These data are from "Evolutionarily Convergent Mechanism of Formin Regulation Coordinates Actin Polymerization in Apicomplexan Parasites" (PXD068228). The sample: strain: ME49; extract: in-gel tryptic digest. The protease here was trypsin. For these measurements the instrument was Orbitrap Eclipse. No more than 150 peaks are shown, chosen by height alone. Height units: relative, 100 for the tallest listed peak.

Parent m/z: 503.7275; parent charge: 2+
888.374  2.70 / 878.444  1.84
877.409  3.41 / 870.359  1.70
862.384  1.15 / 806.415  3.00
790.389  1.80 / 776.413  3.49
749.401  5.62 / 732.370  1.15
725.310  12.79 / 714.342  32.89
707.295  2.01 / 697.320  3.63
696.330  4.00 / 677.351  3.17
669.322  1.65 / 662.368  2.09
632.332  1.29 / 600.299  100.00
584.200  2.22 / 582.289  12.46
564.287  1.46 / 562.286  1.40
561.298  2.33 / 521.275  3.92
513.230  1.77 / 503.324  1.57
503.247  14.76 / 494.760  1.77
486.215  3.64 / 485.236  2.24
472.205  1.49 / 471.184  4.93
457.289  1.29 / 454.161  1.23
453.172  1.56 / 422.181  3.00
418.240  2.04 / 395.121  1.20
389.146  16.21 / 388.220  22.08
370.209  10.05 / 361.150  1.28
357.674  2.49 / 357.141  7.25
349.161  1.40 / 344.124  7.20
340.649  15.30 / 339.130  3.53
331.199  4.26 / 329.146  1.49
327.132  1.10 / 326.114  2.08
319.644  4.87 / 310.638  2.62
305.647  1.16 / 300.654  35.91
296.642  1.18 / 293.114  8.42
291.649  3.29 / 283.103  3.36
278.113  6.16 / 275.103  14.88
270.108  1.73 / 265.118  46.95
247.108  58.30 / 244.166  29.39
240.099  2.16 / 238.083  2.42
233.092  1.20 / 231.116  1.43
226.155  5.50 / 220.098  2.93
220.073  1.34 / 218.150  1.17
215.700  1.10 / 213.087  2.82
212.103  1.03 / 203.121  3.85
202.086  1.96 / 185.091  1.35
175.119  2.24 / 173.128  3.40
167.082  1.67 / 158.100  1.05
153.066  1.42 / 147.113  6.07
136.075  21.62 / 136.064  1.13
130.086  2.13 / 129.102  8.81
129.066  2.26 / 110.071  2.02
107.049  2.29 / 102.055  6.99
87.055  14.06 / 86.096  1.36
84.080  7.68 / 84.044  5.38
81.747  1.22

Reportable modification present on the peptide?
No, nothing to report.

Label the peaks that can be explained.
y1 +K = 147.113, y2 +P = 244.166, y3 +S = 331.199, y4 +G = 388.220, y6 +PD = 600.299, y6++ = 300.654, y7 +N = 714.342, y7++ = 357.674, y8 +Y = 877.409, b2 +EY = 293.114, y1-H2O = 129.102, y1-NH3 = 130.086, y2-H2O = 226.155, y4-H2O = 370.209, y5-H2O = 485.236, y6-H2O = 582.289, y6-H2O++ = 291.649, y7-H2O = 696.330, y7-NH3 = 697.320, y7-NH3++ = 349.161, b2-H2O = 275.103, b3-H2O = 389.146, a1 = 102.055, a2 = 265.118, int SP-H2O = 167.082, int SP = 185.091, int NP = 212.103, int PD = 213.087, int PDG = 270.108, int YN = 278.113, int NPD = 327.132, int PDGS = 357.141, E-H2O immonium = 84.044, K-NH3 immonium = 84.080, N immonium = 87.055, Y immonium = 136.075

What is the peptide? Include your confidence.
EYNPDGSPK (confidence 99%)

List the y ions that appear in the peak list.
y1, y2, y3, y4, y6, y7 and y8.

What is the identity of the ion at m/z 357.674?
m/z 357.674 is identified as y7++, representing the last 7 residues (NPDGSPK), charge 2+.

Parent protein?
Cg8 family protein (TGME49_262640, A0A125YRH6), residues 45 to 53.